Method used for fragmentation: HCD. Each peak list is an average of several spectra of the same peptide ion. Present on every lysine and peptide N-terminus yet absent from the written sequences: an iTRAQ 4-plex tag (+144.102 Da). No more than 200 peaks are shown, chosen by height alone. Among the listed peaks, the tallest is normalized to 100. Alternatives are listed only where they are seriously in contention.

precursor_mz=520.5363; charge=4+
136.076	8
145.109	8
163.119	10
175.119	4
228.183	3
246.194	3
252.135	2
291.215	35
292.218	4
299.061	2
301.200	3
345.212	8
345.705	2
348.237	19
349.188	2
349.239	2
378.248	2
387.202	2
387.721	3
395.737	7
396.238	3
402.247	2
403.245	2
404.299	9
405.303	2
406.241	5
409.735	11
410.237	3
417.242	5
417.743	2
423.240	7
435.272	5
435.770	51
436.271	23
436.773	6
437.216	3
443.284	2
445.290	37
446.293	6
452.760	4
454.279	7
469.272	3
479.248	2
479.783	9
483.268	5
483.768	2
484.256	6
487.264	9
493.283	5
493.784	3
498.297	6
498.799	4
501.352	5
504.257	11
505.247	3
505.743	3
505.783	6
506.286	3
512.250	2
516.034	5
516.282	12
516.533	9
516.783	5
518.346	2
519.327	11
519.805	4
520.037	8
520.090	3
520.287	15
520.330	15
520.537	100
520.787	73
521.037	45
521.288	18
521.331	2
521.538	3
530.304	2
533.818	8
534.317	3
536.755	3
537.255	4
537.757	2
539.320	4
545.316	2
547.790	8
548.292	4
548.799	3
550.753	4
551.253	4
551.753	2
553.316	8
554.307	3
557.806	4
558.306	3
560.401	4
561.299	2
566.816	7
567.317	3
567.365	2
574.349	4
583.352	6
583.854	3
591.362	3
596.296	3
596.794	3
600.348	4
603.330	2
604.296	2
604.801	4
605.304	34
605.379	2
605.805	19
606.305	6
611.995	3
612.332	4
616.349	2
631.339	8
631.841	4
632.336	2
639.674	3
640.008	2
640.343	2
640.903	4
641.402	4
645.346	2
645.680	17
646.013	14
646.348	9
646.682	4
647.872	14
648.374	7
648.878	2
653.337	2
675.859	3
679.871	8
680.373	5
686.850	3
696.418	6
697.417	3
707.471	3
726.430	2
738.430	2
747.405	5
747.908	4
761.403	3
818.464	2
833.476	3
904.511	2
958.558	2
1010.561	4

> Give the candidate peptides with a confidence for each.
  TKGNEFEDYFLKR | 0.99

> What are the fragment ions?
136.076 imm(Y) | 145.109 tag ion | 175.119 y1 | 345.212 b4++ | 409.735 b5++ | 410.237 b5++ isotope | 435.770 y5++ | 436.271 y5++ isotope | 436.773 y5++ 2nd isotope | 483.268 b6++ | 483.768 b6++ isotope | 493.283 y6++ | 493.784 y6++ isotope | 516.034 parent-H2O++++ | 516.282 parent-NH3++++ | 516.533 parent-NH3++++ isotope | 516.783 parent-NH3++++ 2nd isotope | 520.537 parent++++ | 520.787 parent++++ isotope | 521.037 parent++++ 2nd isotope | 521.288 parent++++ 3rd isotope | 547.790 b7++ | 548.292 b7++ isotope | 548.799 b7++ 2nd isotope | 557.806 y7++ | 558.306 y7++ isotope | 560.401 y3 | 596.296 b8-H2O++ | 596.794 b8-NH3++ | 605.304 b8++ | 605.805 b8++ isotope | 606.305 b8++ 2nd isotope | 611.995 y12+++ | 612.332 y12+++ isotope | 631.339 y8++ | 631.841 y8++ isotope | 632.336 y8++ 2nd isotope | 696.418 YFLK internal | 697.417 YFLK internal isotope | 707.471 y4 | 818.464 b5

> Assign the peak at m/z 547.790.
The ion b7++ gives the peak at m/z 547.790; it corresponds to the first 7 residues (TKGNEFE), charge 2+.

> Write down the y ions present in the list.
y1, y3, y4, y5, y6, y7, y8 and y12.